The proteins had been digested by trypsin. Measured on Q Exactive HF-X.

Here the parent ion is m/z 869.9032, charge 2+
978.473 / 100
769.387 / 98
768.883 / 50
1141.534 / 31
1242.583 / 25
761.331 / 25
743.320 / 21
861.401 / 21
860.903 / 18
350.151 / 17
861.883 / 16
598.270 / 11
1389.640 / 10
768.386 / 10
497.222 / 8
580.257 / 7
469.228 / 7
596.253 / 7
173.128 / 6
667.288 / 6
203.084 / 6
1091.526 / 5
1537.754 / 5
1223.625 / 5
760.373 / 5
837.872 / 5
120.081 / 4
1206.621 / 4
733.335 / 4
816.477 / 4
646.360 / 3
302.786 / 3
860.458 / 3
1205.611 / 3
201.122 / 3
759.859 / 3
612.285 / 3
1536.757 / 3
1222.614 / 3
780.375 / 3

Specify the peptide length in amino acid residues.
Residue count: 14.

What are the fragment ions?
120.081 [immonium F] | 203.084 [b2] | 350.151 [b3] | 469.228 [a4] | 497.222 [b4] | 580.257 [b5-H2O] | 598.270 [b5] | 667.288 [y5] | 733.335 [a6] | 743.320 [b6-H2O] | 759.859 [y12-H2O^2] | 761.331 [b6] | 780.375 [y6] | 860.903 [precursor-H2O^2] | 861.401 [precursor-H2O^2 iso1] | 978.473 [y8] | 1141.534 [y9] | 1242.583 [y10] | 1389.640 [y11]

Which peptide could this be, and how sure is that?
MAFFTYPTLTEIC(mmts)R (confident)

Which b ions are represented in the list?
b2, b3, b4, b5 and b6.

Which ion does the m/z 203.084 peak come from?
The peak at m/z 203.084 is b2: the first 2 residues (MA), charge 1+.

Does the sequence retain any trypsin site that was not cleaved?
No, none.

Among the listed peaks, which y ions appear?
y5, y6, y8, y9, y10 and y11.